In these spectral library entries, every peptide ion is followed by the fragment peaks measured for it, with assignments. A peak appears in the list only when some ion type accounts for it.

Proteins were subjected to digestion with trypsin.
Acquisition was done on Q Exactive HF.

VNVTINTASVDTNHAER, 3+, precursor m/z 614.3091
102.055	6	imm E
110.071	15	imm H
173.091	5	int(TA)
173.129	7	int(VT-CO)
175.118	22	y1
183.112	6	int(VT-H2O)
186.123	23	a2
187.144	30	int(TI-CO)
188.103	7	y3^2+
197.091	21	b2-NH3
198.086	5	int(NT-H2O)
201.122	13	int(VT)
214.118	100	b2
215.139	16	int(TI)
216.097	22	int(NT)
228.133	10	int(IN)
287.134	5	y2-NH3
297.154	9	int(NVT-H2O)
313.186	9	b3
315.164	5	int(NVT)
329.180	11	int(TIN)
375.198	8	y3
396.225	5	b4-H2O
397.208	6	b4-NH3
512.258	7	y4
514.741	7	y9^2+
550.256	7	y10^2+
600.779	6	y11^2+
626.297	7	y5
648.802	6	y12-H2O^2+
649.293	9	y12-NH3^2+
657.803	10	y12^2+
727.346	21	y6
842.370	28	y7
941.443	21	y8
1028.472	40	y9
1099.510	26	y10
1200.557	12	y11
1314.596	13	y12
Conf.: near certain

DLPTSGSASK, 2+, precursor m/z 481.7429
129.102	53	y1-H2O
130.086	16	y1-NH3
141.066	4	int(SA-H2O)
147.113	21	y1
159.076	5	int(SA)
171.112	22	int(PT-CO)
181.097	4	int(PT-H2O)
199.107	15	int(PT)
201.123	100	a2
229.118	11	b2
234.145	6	y2
305.181	4	y3
358.682	6	y8-H2O^2+
367.687	66	y8^2+
449.233	8	y5
501.229	5	int(PTSGSA)
536.267	42	y6
619.305	6	y7-H2O
637.315	50	y7
716.349	7	y8-H2O
734.367	47	y8
Conf.: near certain

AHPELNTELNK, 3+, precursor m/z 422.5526
102.055	11	imm E
110.071	49	imm H
129.102	100	y1-H2O
130.086	24	y1-NH3
147.112	34	y1
181.109	12	a2
209.103	52	b2
244.128	9	y2-NH3
261.155	18	y2
340.184	10	int(PEL)
357.212	7	y3-NH3
374.240	19	y3
435.197	19	b4
454.225	6	int(PELN)
485.270	6	y4-H2O
503.283	7	y4
548.281	7	b5
604.327	6	y5
Conf.: near certain

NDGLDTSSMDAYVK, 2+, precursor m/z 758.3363
129.102	44	y1-H2O
130.086	15	y1-NH3
136.075	18	imm Y
147.112	32	y1
202.081	15	a2
213.050	9	b2-NH3
230.076	100	b2
246.181	15	y2
270.071	12	b3-NH3
286.136	7	int(DGL)
287.098	59	b3
409.245	13	y3
480.281	19	y4
595.309	11	y5
726.348	11	y6
813.380	17	y7
900.411	22	y8
1001.462	23	y9
1116.485	37	y10
1286.584	11	y12
Conf.: near certain